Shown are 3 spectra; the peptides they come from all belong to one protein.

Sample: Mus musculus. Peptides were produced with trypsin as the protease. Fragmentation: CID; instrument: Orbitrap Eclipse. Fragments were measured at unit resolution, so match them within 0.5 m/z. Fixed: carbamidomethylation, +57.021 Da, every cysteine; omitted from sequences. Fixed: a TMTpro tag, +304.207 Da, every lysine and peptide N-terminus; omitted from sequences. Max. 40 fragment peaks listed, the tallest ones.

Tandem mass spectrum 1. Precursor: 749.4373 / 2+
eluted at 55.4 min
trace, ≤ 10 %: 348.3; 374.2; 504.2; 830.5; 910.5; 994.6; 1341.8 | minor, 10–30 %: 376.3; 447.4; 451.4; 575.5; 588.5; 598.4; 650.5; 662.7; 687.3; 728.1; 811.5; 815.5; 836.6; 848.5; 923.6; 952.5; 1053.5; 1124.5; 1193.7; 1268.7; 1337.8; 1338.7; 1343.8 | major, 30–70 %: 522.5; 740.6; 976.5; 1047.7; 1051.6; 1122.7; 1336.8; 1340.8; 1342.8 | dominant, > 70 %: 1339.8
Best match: AAGASWQAK (99%)
Annotation: 348.3 a1, 376.3 b1, 447.4 b2, 451.4 y1, 522.5 y2, 575.5 b4, 650.5 y3, 740.6 precursor-H2O^2, 830.5 b6-H2O, 836.6 y4, 848.5 b6, 923.6 y5, 976.5 b7, 994.6 y6, 1047.7 b8, 1051.6 y7, 1122.7 y8

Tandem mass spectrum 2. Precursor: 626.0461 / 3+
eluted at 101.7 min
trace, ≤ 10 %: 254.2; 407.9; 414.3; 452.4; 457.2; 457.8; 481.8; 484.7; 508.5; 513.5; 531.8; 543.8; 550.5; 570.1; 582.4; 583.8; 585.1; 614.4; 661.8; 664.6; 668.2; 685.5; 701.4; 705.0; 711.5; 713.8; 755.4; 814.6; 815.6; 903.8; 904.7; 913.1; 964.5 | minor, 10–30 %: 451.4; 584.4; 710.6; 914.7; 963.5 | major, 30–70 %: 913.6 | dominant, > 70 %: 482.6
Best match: ELPGLVPGVCVK (99%)
Annotation: 451.4 y1, 452.4 y1+i, 457.8 b6^2, 482.6 y6^2, 550.5 y2, 701.4 b4, 710.6 y3, 711.5 y3+i, 814.6 b5, 815.6 b5+i, 913.6 b6, 914.7 b6+i, 963.5 y6, 964.5 y6+i

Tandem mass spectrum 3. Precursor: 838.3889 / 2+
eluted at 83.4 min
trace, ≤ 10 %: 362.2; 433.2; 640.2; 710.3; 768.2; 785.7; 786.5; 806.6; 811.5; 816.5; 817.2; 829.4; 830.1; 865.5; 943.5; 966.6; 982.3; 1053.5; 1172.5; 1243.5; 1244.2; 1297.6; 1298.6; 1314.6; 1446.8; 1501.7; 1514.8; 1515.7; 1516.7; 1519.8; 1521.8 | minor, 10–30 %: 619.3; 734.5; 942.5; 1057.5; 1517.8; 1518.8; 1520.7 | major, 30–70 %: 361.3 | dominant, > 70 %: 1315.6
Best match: QADDMTSFDWR (99%)
Annotation: 361.3 y2, 362.2 y2+i, 433.2 b1, 619.3 b3, 710.3 y5, 734.5 b4, 811.5 y6, 829.4 precursor-H2O^2, 865.5 b5, 942.5 y7, 943.5 y7+i, 966.6 b6, 1053.5 b7, 1057.5 y8, 1172.5 y9, 1243.5 y10, 1297.6 b9-H2O, 1315.6 b9, 1501.7 b10

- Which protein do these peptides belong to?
  Retinal-specific phospholipid-transporting ATPase ABCA4 (Abca4, O35600).